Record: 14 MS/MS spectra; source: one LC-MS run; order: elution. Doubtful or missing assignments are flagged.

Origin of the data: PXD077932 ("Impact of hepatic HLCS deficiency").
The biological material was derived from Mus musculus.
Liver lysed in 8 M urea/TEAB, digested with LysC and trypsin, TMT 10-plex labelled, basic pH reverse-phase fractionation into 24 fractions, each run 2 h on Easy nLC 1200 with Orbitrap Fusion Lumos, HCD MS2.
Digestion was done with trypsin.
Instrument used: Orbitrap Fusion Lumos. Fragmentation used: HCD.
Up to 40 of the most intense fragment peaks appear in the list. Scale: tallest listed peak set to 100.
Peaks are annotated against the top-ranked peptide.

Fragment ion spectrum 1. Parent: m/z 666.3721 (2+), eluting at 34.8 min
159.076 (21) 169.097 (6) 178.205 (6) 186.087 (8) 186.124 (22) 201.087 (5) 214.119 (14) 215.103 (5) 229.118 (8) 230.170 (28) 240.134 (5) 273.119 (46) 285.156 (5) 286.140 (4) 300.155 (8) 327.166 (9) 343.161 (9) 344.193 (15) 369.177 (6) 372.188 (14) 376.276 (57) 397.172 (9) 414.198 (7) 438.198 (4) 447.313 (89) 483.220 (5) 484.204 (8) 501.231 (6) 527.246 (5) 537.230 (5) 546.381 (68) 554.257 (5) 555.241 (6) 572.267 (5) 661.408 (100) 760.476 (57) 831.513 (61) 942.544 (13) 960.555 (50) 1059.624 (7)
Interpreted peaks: [(376.276, "y1 +K(tmt)"), (447.313, "y2 +A"), (546.381, "y3 +V"), (661.408, "y4 +D"), (760.476, "y5 +V"), (831.513, "y6 +A"), (960.555, "y7 +E"), (1059.624, "y8 +V"), (159.076, "b2 +SA"), (273.119, "b3 +N"), (372.188, "b4 +V"), (501.231, "b5 +E"), (572.267, "b6 +A"), (942.544, "y7-H2O"), (483.220, "b5-H2O"), (484.204, "b5-NH3"), (554.257, "b6-H2O"), (555.241, "b6-NH3"), (344.193, "a4"), (186.087, "internal-AN"), (186.124, "internal-NV-CO"), (201.087, "internal-EA"), (214.119, "internal-NV"), (215.103, "internal-VD"), (229.118, "internal-VE"), (285.156, "internal-ANV"), (286.140, "internal-AVD"), (300.155, "internal-VEA"), (343.161, "internal-NVE"), (414.198, "internal-ANVE"), (230.170, "whole tag")]
Candidate peptides:
1. SANVEAVDVAK(tmt)	0.99
Elemental formula: C54[13C]4H99N14[15N]O20
From protein: Glycine dehydrogenase (decarboxylating), mitochondrial (Gldc, Q91W43)
Observed mass: 1330.730 Da

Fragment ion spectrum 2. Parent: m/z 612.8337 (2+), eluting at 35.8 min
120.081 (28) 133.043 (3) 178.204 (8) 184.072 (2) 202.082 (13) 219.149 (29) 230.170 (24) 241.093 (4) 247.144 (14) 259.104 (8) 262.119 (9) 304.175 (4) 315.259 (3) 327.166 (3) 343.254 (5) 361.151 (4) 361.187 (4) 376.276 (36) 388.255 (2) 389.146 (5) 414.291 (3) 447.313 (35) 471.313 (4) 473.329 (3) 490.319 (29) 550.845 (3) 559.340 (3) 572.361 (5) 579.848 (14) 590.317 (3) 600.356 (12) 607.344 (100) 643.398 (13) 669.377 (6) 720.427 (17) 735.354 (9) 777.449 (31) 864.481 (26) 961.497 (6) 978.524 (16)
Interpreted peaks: [(376.276, "y1 +K(tmt)"), (447.313, "y2 +A"), (607.344, "y3 +C(cam)"), (720.427, "y4 +I"), (777.449, "y5 +G"), (864.481, "y6 +S"), (978.524, "y7 +N"), (247.144, "b2 +VF"), (361.187, "b3 +N"), (590.317, "y3-NH3"), (961.497, "y7-NH3"), (219.149, "a2"), (184.072, "internal-NS-H2O"), (202.082, "internal-NS"), (241.093, "internal-NSG-H2O"), (259.104, "internal-NSG"), (262.119, "internal-FN"), (120.081, "Imm-F"), (133.043, "Imm-C(cam)"), (230.170, "whole tag")]
Candidate peptides:
1. VFNSGIC(cam)AK(tmt)	0.99
Elemental formula: C51[13C]4H90N13[15N]O15S
From protein: GTPase IMAP family member 4 (Gimap4, Q99JY3)
Observed mass: 1223.653 Da

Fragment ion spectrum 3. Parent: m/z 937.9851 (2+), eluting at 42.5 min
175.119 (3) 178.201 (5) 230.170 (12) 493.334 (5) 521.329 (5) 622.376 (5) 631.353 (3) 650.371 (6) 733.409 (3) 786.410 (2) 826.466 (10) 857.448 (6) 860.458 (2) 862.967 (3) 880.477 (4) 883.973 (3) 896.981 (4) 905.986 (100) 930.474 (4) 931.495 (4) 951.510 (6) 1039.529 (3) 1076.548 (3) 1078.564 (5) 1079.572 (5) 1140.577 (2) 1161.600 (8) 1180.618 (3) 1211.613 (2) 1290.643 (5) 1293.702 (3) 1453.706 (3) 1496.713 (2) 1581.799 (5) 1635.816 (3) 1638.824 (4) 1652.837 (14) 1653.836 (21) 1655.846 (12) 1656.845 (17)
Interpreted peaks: [(175.119, "y1 +R"), (631.353, "y5"), (860.458, "y7 +QT"), (931.495, "y8 +A"), (1078.564, "y9 +F"), (521.329, "b2 +K(tmt)Y"), (650.371, "b3 +E"), (1161.600, "y10-CH4SO"), (1290.643, "y11-CH4SO"), (1453.706, "y12-CH4SO"), (733.409, "b4-CH4SO"), (880.477, "b5-CH4SO"), (951.510, "b6-CH4SO"), (1079.572, "b7-CH4SO"), (1180.618, "b8-CH4SO"), (1293.702, "b9-CH4SO"), (493.334, "a2"), (622.376, "a3"), (905.986, "precursor-CH4SO²⁺"), (230.170, "whole tag")]
Candidate peptides:
1. K(tmt)YEM(ox)FAQTLQQSR	0.65
2. (tmt)-KYEM(ox)FAQTLQQSR	0.25
The fragments leave the site open.
From protein: Transitional endoplasmic reticulum ATPase (Vcp, Q01853)
Observed mass: 1873.956 Da

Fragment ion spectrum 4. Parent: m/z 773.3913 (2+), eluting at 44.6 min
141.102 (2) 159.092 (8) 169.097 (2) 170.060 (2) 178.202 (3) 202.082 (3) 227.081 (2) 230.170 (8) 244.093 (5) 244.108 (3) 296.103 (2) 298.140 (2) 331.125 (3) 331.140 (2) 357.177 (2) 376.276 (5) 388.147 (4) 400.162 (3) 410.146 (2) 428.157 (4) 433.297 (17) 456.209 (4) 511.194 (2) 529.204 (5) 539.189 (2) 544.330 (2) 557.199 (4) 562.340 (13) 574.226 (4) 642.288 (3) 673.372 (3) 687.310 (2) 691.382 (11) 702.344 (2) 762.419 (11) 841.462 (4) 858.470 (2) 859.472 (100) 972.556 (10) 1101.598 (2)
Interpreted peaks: [(376.276, "y1 +K(tmt)"), (433.297, "y2 +G"), (562.340, "y3 +E"), (691.382, "y4 +E"), (762.419, "y5 +A"), (859.472, "y6 +P"), (972.556, "y7 +L"), (1101.598, "y8 +E"), (244.108, "b2 +WG"), (331.140, "b3 +S"), (574.226, "b5 +NE"), (687.310, "b6 +L"), (544.330, "y3-H2O"), (673.372, "y4-H2O"), (841.462, "y6-H2O"), (428.157, "b4-NH3"), (557.199, "b5-NH3"), (141.102, "internal-PA-CO"), (169.097, "internal-PA"), (202.082, "internal-SN"), (244.093, "internal-NE"), (298.140, "internal-PAE"), (331.125, "internal-SNE"), (357.177, "internal-NEL"), (388.147, "internal-GSNE"), (159.092, "Imm-W"), (230.170, "whole tag")]
Candidate peptides:
1. WGSNELPAEEGK(tmt)	0.99
Elemental formula: C65[13C]4H105N16[15N]O23
From protein: Sarcoplasmic/endoplasmic reticulum calcium ATPase 2 (Atp2a2, O55143)
Observed mass: 1544.768 Da

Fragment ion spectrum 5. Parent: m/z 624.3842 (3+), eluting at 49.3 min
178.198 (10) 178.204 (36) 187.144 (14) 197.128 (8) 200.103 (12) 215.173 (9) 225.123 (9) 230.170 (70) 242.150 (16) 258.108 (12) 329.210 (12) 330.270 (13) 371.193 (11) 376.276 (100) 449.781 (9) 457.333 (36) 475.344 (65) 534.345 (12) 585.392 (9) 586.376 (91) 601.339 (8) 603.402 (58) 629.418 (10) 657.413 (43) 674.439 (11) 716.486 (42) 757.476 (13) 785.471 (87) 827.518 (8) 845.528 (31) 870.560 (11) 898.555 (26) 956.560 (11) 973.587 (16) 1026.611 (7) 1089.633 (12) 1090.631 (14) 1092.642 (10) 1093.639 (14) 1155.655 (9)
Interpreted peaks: [(376.276, "y1 +K(tmt)"), (475.344, "y2 +V"), (603.402, "y3 +Q"), (716.486, "y4 +L"), (845.528, "y5 +E"), (973.587, "y6 +Q"), (457.333, "b2 +K(tmt)V"), (586.376, "b3 +E"), (657.413, "b4 +A"), (329.210, "b4²⁺"), (785.471, "b5 +Q"), (898.555, "b6 +L"), (449.781, "b6²⁺"), (1026.611, "b7 +Q"), (1155.655, "b8 +E"), (585.392, "y3-H2O"), (827.518, "y5-H2O"), (956.560, "y6-NH3"), (330.270, "a1"), (629.418, "a4"), (757.476, "a5"), (870.560, "a6"), (200.103, "internal-AQ"), (242.150, "internal-QL"), (258.108, "internal-QE"), (371.193, "internal-LQE"), (230.170, "whole tag")]
Candidate peptides:
1. K(tmt)VEAQLQELQVK(tmt)	0.99
Elemental formula: C78[13C]8H149N19[15N]2O24
From protein: Myosin-9 (Myh9, Q8VDD5)
Observed mass: 1870.131 Da

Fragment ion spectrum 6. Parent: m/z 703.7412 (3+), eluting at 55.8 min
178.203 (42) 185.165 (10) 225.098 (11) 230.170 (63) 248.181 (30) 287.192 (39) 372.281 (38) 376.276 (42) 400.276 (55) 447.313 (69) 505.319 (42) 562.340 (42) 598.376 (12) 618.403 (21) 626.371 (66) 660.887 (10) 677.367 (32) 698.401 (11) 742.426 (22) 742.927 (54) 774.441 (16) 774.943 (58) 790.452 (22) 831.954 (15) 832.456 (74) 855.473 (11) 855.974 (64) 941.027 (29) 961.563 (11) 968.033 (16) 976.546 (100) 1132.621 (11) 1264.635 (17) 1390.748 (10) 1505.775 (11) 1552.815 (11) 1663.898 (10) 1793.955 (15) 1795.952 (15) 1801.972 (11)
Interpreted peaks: [(376.276, "y1 +K(tmt)"), (447.313, "y2 +A"), (562.340, "y3 +D"), (677.367, "y4 +D"), (790.452, "y5 +I"), (742.426, "y11²⁺"), (855.473, "y13²⁺ +PE"), (287.192, "b1 +(tmt)-G"), (400.276, "b2 +L"), (626.371, "b4 +PE"), (774.441, "b12²⁺"), (831.954, "b13²⁺ +D"), (961.563, "b7-NH3"), (372.281, "a2"), (598.376, "a4"), (230.170, "whole tag")]
Candidate peptides:
1. (tmt)-GLPEPVRNNLIDDAK(tmt)	0.99
Elemental formula: C87[13C]8H159N23[15N]2O28
From protein: Peroxisomal coenzyme A diphosphatase NUDT7 (Nudt7, Q99P30)
Observed mass: 2108.202 Da

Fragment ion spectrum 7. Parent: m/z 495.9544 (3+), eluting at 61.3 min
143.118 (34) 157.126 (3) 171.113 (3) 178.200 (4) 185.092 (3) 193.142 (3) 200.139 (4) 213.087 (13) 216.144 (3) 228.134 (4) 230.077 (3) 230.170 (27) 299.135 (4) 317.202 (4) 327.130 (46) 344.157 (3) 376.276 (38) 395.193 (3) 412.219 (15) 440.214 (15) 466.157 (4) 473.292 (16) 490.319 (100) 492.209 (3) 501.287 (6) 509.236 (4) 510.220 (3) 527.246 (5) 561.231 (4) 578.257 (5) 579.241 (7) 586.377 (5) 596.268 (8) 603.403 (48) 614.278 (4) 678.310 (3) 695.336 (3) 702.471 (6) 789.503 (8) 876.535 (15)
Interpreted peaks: [(376.276, "y1 +K(tmt)"), (490.319, "y2 +N"), (603.403, "y3 +L"), (702.471, "y4 +V"), (789.503, "y5 +S"), (876.535, "y6 +S"), (171.113, "b2 +GL"), (473.292, "y2-NH3"), (586.377, "y3-NH3"), (143.118, "a2"), (185.092, "internal-PD-CO"), (200.139, "internal-NI-CO"), (213.087, "internal-PD"), (228.134, "internal-NI"), (230.077, "internal-DN"), (327.130, "internal-PDN"), (440.214, "internal-LPDN"), (527.246, "internal-PDNIS"), (614.278, "internal-PDNISS"), (230.170, "whole tag")]
Candidate peptides:
1. GLPDNISSVLNK(tmt)	0.99
Elemental formula: C62[13C]4H113N16[15N]O21
From protein: UTP--glucose-1-phosphate uridylyltransferase (Ugp2, Q91ZJ5)
Observed mass: 1484.841 Da

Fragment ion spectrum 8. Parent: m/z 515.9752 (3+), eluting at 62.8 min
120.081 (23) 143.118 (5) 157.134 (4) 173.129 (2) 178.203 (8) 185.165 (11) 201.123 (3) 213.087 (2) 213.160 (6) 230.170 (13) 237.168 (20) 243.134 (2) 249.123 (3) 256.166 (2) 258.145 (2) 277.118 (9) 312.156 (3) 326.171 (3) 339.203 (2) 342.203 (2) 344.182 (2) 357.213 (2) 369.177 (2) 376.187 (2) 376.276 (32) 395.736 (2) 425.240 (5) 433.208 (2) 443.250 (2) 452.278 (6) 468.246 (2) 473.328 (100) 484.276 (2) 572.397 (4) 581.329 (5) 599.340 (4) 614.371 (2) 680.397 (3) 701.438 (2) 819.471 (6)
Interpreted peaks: [(376.276, "y1 +K(tmt)"), (473.328, "y2 +P"), (237.168, "y2²⁺"), (572.397, "y3 +V"), (701.438, "y4 +E"), (213.160, "b2 +VL"), (342.203, "b3 +E"), (443.250, "b4 +T"), (599.340, "b6 +VG"), (425.240, "b4-H2O"), (581.329, "b6-H2O"), (680.397, "b7-H2O"), (185.165, "a2"), (173.129, "internal-TV-CO"), (201.123, "internal-TV"), (243.134, "internal-LE"), (249.123, "internal-FE-CO"), (256.166, "internal-VGV"), (258.145, "internal-TVG"), (277.118, "internal-FE"), (326.171, "internal-EVP"), (344.182, "internal-LET"), (357.213, "internal-TVGV"), (376.187, "internal-VFE"), (433.208, "internal-GVFE"), (120.081, "Imm-F"), (230.170, "whole tag")]
Candidate peptides:
1. VLETVGVFEVPK(tmt)	0.99
Elemental formula: C70[13C]4H121N14[15N]O20
From protein: Polymerase delta-interacting protein 2 (Poldip2, Q91VA6)
Observed mass: 1544.904 Da

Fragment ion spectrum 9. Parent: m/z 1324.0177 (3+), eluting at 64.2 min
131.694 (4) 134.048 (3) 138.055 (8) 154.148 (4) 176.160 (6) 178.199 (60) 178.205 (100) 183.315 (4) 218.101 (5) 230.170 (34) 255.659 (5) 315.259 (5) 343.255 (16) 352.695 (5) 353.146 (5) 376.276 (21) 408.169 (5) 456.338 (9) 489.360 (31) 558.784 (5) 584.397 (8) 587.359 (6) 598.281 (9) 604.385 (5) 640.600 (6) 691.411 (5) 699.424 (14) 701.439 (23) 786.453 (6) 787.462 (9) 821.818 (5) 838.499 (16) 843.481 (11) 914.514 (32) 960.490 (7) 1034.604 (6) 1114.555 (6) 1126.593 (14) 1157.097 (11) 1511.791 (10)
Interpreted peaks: [(376.276, "y1 +K(tmt)"), (489.360, "y2 +I"), (604.385, "y3 +D"), (701.439, "y4 +P"), (838.499, "y5 +H"), (343.255, "b1 +(tmt)-L"), (456.338, "b2 +L"), (584.397, "b3 +Q"), (699.424, "b4 +D"), (786.453, "b5 +S"), (843.481, "b6 +G"), (914.514, "b7 +A"), (1126.593, "b9 +PD"), (1511.791, "b13"), (587.359, "y3-NH3"), (315.259, "a1"), (598.281, "internal-PDGTLN"), (230.170, "whole tag"), (787.462, "b5 iso1")]
Candidate peptides:
1. (tmt)-LLQDSGAPDGTLNIIHGQHDAVNFIC(cam)DHPDIK(tmt) selected as M+1	0.90
Elemental formula: C168[13C]8H276N46[15N]2O54S
From protein: Methylmalonate-semialdehyde/malonate-semialdehyde dehydrogenase [acylating], mitochondrial (Aldh6a1, Q9EQ20)
Observed mass: 3969.031 Da (M+1 peak)

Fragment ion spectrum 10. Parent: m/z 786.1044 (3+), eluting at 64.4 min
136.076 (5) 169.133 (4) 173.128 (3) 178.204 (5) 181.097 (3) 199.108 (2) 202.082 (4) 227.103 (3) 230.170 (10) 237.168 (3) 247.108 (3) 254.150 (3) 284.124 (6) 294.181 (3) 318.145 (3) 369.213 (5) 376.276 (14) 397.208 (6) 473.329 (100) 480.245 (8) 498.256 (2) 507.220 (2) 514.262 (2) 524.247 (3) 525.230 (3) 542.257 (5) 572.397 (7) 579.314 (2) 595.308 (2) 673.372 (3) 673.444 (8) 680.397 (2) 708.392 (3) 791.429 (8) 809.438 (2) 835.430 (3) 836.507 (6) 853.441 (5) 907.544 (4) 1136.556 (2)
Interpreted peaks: [(376.276, "y1 +K(tmt)"), (473.329, "y2 +P"), (237.168, "y2²⁺"), (572.397, "y3 +V"), (673.444, "y4 +T"), (836.507, "y5 +Y"), (907.544, "y6 +A"), (202.082, "b2 +NS"), (542.257, "b6"), (853.441, "b9 +PTL"), (1136.556, "b12 +PEG"), (524.247, "b6-H2O"), (525.230, "b6-NH3"), (835.430, "b9-H2O"), (514.262, "a6"), (181.097, "internal-PT-H2O"), (199.108, "internal-PT"), (227.103, "internal-PE"), (254.150, "internal-GPV"), (284.124, "internal-PEG"), (294.181, "internal-PVP"), (397.208, "internal-LPEG"), (498.256, "internal-PEGIT"), (595.308, "internal-PTLPEG"), (136.076, "Imm-Y"), (230.170, "whole tag")]
Candidate peptides:
1. NSSGPVPTLPEGITVAYTVPK(tmt)	0.99
Elemental formula: C104[13C]4H175N24[15N]O33
From protein: Ubiquitin-like modifier-activating enzyme 5 (Uba5, Q8VE47)
Observed mass: 2355.291 Da

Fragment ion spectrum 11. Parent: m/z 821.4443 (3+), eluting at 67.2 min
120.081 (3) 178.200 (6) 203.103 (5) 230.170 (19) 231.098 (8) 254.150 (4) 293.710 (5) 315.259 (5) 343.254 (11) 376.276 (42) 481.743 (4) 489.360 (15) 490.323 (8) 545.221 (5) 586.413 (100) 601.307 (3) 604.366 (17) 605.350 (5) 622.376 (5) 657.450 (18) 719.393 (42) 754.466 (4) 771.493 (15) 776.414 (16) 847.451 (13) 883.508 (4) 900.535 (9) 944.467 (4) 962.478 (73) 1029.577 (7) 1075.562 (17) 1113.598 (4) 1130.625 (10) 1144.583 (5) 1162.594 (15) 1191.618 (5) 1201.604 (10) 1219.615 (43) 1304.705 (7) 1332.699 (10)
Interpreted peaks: [(376.276, "y1 +K(tmt)"), (489.360, "y2 +L"), (586.413, "y3 +P"), (293.710, "y3²⁺"), (657.450, "y4 +A"), (771.493, "y5 +N"), (900.535, "y6 +E"), (1029.577, "y7 +E"), (1130.625, "y8 +T"), (343.254, "b1 +(tmt)-I"), (490.323, "b2 +F"), (604.366, "b3 +N"), (719.393, "b4 +N(deam)"), (776.414, "b5 +G"), (847.451, "b6 +A"), (962.478, "b7 +D"), (1075.562, "b8 +L"), (1162.594, "b9 +S"), (1219.615, "b10 +G"), (1332.699, "b11 +I"), (754.466, "y5-NH3"), (883.508, "y6-NH3"), (1113.598, "y8-NH3"), (944.467, "b7-H2O"), (1144.583, "b9-H2O"), (1201.604, "b10-H2O"), (315.259, "a1"), (1191.618, "a10"), (1304.705, "a11"), (203.103, "internal-TE-CO"), (231.098, "internal-TE"), (120.081, "Imm-F"), (230.170, "whole tag")]
Candidate peptides:
1. (tmt)-IFNN(deam)GADLSGITEENAPLK(tmt)	0.95
Elemental formula: C103[13C]8H178N24[15N]2O36
Observed mass: 2461.311 Da

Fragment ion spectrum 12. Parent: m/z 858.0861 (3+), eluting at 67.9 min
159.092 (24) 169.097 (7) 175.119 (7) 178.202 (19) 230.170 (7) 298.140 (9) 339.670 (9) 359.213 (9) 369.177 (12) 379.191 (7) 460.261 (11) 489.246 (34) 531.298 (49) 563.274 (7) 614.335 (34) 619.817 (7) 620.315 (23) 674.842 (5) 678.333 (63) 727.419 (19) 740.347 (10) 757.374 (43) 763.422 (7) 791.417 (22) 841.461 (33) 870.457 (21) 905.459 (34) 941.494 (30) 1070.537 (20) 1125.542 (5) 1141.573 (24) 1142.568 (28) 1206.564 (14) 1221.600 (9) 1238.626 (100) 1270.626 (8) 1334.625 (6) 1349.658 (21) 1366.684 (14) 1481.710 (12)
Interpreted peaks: [(175.119, "y1 +R"), (620.315, "y4 +NW(diox)I"), (757.374, "y5 +H"), (379.191, "y5²⁺"), (870.457, "y6 +I"), (941.494, "y7 +A"), (1070.537, "y8 +E"), (1141.573, "y9 +A"), (1238.626, "y10 +P"), (619.817, "y10²⁺"), (1366.684, "y11 +Q"), (1481.710, "y12 +D"), (359.213, "b1 +(tmt)-E"), (460.261, "b2 +T"), (531.298, "b3 +A"), (678.333, "b4 +M(ox)"), (791.417, "b5 +I"), (905.459, "b6 +N"), (1206.564, "b8 +WD"), (1334.625, "b9 +Q"), (489.246, "y3-NH3"), (740.347, "y5-NH3"), (1221.600, "y10-NH3"), (1349.658, "y11-NH3"), (674.842, "y11-H2O²⁺"), (614.335, "b4-CH4SO"), (727.419, "b5-CH4SO"), (841.461, "b6-CH4SO"), (1142.568, "b8-CH4SO"), (1270.626, "b9-CH4SO"), (763.422, "a5"), (169.097, "internal-PA"), (298.140, "internal-PAE"), (369.177, "internal-PAEA"), (159.092, "Imm-W"), (230.170, "whole tag")]
Candidate peptides:
1. (tmt)-ETAM(ox)INWDQPAEAIHNW(diox)IR	0.85
2. another sequence or form	0.15
Elemental formula: C110[13C]4H171N30[15N]O35S
From protein: Cytosolic 10-formyltetrahydrofolate dehydrogenase (Aldh1l1, Q8R0Y6)
Observed mass: 2571.236 Da

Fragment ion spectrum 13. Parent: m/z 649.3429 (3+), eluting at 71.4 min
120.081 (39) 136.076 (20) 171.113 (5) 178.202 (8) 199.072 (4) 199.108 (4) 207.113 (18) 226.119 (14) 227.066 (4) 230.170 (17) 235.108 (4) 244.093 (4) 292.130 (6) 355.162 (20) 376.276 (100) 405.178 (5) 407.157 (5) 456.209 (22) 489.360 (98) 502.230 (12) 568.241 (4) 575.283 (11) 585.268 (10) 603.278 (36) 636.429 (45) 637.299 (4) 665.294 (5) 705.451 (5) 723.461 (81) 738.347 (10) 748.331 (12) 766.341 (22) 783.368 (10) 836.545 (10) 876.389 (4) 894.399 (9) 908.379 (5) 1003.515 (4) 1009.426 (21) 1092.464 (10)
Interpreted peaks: [(376.276, "y1 +K(tmt)"), (489.360, "y2 +L"), (636.429, "y3 +F"), (723.461, "y4 +S"), (836.545, "y5 +L"), (199.108, "b2 +TP"), (456.209, "b4 +QE"), (603.278, "b5 +F"), (766.341, "b6 +Y"), (894.399, "b7 +Q"), (1009.426, "b8 +D"), (705.451, "y4-H2O"), (585.268, "b5-H2O"), (748.331, "b6-H2O"), (876.389, "b7-H2O"), (1092.464, "b9-H2O"), (171.113, "a2"), (575.283, "a5"), (738.347, "a6"), (207.113, "internal-SF-CO"), (226.119, "internal-PQ"), (235.108, "internal-SF"), (244.093, "internal-QD"), (292.130, "internal-YQ"), (355.162, "internal-PQE"), (405.178, "internal-QEF"), (407.157, "internal-YQD"), (502.230, "internal-PQEF"), (568.241, "internal-QEFY"), (665.294, "internal-PQEFY"), (120.081, "Imm-F"), (136.076, "Imm-Y"), (230.170, "whole tag")]
Candidate peptides:
1. TPQEFYQDTLSFLK(tmt)	0.99
Elemental formula: C88[13C]4H137N18[15N]O27
From protein: Tyrosine aminotransferase (Tat, Q8QZR1)
Observed mass: 1945.007 Da

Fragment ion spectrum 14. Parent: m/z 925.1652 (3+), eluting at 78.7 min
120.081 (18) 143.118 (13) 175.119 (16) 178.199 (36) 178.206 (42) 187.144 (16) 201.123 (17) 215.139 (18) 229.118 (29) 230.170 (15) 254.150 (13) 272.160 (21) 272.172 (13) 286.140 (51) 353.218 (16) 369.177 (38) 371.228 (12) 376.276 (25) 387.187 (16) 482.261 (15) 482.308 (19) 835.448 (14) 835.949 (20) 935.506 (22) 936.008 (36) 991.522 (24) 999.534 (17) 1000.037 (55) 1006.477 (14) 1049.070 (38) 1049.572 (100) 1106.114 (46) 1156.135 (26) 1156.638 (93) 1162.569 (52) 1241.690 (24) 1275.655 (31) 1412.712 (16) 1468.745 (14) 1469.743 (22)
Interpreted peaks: [(175.119, "y1 +R"), (272.172, "y2 +P"), (482.308, "y4 +PI"), (229.118, "b2 +ID"), (286.140, "b3 +G"), (482.261, "b5-H2O"), (201.123, "a2")]
Candidate peptides:
1. IDGITIVQSLAIM(ox)EYLEETRPIPR	0.60
2. another sequence or form	0.40
Observed mass: 2772.474 Da